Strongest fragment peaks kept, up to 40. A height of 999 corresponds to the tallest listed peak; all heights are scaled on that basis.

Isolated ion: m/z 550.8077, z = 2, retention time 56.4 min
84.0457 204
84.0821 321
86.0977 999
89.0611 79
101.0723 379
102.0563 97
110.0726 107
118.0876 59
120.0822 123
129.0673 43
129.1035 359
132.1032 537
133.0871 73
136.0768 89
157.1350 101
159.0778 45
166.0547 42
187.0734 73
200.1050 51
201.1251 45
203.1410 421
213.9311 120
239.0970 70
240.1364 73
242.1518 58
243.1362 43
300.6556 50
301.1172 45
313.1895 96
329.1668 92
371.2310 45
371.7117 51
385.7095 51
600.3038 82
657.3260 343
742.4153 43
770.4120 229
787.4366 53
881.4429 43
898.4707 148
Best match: KEVNEGIQAL [99%]
Elemental formula: C47H81N13O17 | Bonds covered: 5 of 9 | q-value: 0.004 | From protein: Formin-binding protein 4 (FNBP4, Q8N3X1) | Residues: 302-311 | Taxon: Homo sapiens | Observed mass: 1099.601 Da
Fragment matches:
84.0457 204 imm. E-H2O
84.0821 321 imm. K-NH3
86.0977 999 imm. L/I
89.0611 79 none
101.0723 379 imm. Q
102.0563 97 imm. E
110.0726 107 none
118.0876 59 none
120.0822 123 none
129.0673 43 none
129.1035 359 none
132.1032 537 y1
133.0871 73 none
136.0768 89 none
157.1350 101 none
159.0778 45 int(EG-CO)
166.0547 42 none
187.0734 73 int(EG)
200.1050 51 int(QA)
201.1251 45 none
203.1410 421 y2
213.9311 120 none
239.0970 70 none
240.1364 73 b2-H2O
242.1518 58 int(IQ)
243.1362 43 none
300.6556 50 b5++
301.1172 45 int(NEG)
313.1895 96 y3-H2O
329.1668 92 b6++
371.2310 45 none
371.7117 51 none
385.7095 51 b7++
600.3038 82 b5
657.3260 343 b6
742.4153 43 a7
770.4120 229 b7
787.4366 53 none
881.4429 43 b8-NH3
898.4707 148 b8

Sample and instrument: Organism: Homo sapiens. Recorded for this sample: strain: HAP1; material: cultured cells; extract: HLA class I immunopeptides (W6/32 immunoprecipitation). The samples were not digested with a protease. Mass spectrometer: Q Exactive HF. Fragmentation method: HCD.